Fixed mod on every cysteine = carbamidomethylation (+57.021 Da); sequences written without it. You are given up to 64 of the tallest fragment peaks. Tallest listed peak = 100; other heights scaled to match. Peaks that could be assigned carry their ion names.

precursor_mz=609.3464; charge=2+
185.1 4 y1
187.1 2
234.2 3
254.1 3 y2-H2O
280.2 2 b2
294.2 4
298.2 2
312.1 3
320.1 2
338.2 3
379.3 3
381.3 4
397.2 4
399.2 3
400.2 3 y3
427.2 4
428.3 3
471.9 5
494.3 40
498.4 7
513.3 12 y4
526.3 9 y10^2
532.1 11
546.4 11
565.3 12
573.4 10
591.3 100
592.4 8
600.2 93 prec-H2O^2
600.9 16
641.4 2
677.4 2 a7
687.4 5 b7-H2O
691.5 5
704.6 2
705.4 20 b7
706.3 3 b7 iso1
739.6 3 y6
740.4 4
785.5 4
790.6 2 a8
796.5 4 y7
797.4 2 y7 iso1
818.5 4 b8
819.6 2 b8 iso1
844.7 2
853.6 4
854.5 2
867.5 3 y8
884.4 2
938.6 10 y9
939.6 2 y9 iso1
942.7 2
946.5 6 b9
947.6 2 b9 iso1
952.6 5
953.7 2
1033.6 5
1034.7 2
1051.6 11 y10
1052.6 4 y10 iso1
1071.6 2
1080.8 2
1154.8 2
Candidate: R(+10)IAAGPEIQSR(+10), near certain, 99%
Modified residues: a heavy SILAC label on R1 and a heavy SILAC label on R11
Formula: C38[13C]12H88N10[15N]8O16
Monoisotopic mass: 1216.6791 Da
Mass error: -0.7 ppm
Bond coverage: 9 of 10
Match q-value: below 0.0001
Protein match: Ribonuclease J 2 (rnj2, Q99UJ7)
Position in protein: 481-491
Organism: Staphylococcus aureus
Observed mass: 1216.678 Da
Stretches of unproven order: P6-E7

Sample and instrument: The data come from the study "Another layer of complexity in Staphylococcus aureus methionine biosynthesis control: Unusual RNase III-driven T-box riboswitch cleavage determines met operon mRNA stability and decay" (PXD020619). Sample source (organism): Staphylococcus aureus subsp. aureus str. Newman. Experimental condition: strain: Newman; material: cells; medium: chemically defined medium without methionine; treatment: methionine addition after methionine deprivation; dose: 10 mM methionine. The protease used was trypsin. Fragments were measured at unit resolution, so match them within 0.5 m/z.